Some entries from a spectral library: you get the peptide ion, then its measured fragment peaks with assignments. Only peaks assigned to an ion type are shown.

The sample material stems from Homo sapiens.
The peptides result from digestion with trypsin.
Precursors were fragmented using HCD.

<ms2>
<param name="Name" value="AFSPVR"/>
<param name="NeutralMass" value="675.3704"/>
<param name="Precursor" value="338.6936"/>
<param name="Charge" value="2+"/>
<MZ>120.081 175.120 191.118 197.129 207.113 219.114 220.636 235.110 274.188 306.145 354.215 371.241 440.265 441.249 458.273 587.333 605.344</MZ>
<abundance>63 21 58 1 3 15 6 2 8 2 3 35 5 6 100 6 9</abundance>
<ion>"imm(F)" "y1" "a2" "internal PV" "internal FS-CO" "b2" "y4-H2O++" "internal FS" "y2" "b3" "y3-NH3" "y3" "y4-H2O" "y4-NH3" "y4" "y5-H2O" "y5"</ion>
</ms2>
Reliability: secure

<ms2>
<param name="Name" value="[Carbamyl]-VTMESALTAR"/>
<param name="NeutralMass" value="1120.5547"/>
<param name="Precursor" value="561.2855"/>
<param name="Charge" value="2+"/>
<MZ>84.045 86.097 102.056 104.053 115.087 143.081 175.119 205.100 226.118 233.095 244.128 246.157 261.091 347.203 460.287 531.325 618.358 729.387 747.397 878.432 979.492</MZ>
<abundance>12 100 10 25 74 63 37 22 36 16 35 5 11 18 10 18 48 10 60 26 23</abundance>
<ion>"imm(E-H2O)" "imm(L/I)" "imm(E)" "imm(M)" "a1" "b1" "y1" "internal TM-CO" "b2-H2O" "internal TM" "b2" "y2" "internal ME" "y3" "y4" "y5" "y6" "y7-H2O" "y7" "y8" "y9"</ion>
</ms2>
Reliability: secure

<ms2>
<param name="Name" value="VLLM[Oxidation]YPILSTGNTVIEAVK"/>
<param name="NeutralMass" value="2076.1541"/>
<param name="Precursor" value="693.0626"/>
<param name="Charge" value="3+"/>
<MZ>136.077 147.114 183.151 185.166 211.145 213.161 246.183 261.128 317.219 326.247 374.212 446.265 473.283 537.276 559.345 636.348 658.421 733.403 759.465 782.486 846.485 873.511 913.508 930.533 959.576 1031.578 1100.593 1101.589 1118.623</MZ>
<abundance>42 12 19 66 15 57 15 16 19 12 16 19 21 14 85 83 48 16 19 12 100 46 36 83 16 20 18 18 73</abundance>
<ion>"imm(Y)" "y1" "internal PI-CO" "a2" "internal PI" "b2" "y2" "internal LM[Oxidation]" "y3" "b3" "internal LLM[Oxidation]" "y4" "b4" "internal LLM[Oxidation]Y" "y5" "b5" "y6" "b6" "y7" "b7-CH4SO" "b7" "y8" "y9-NH3" "y9" "b8" "y10" "y11-H2O" "y11-NH3" "y11"</ion>
</ms2>
Reliability: secure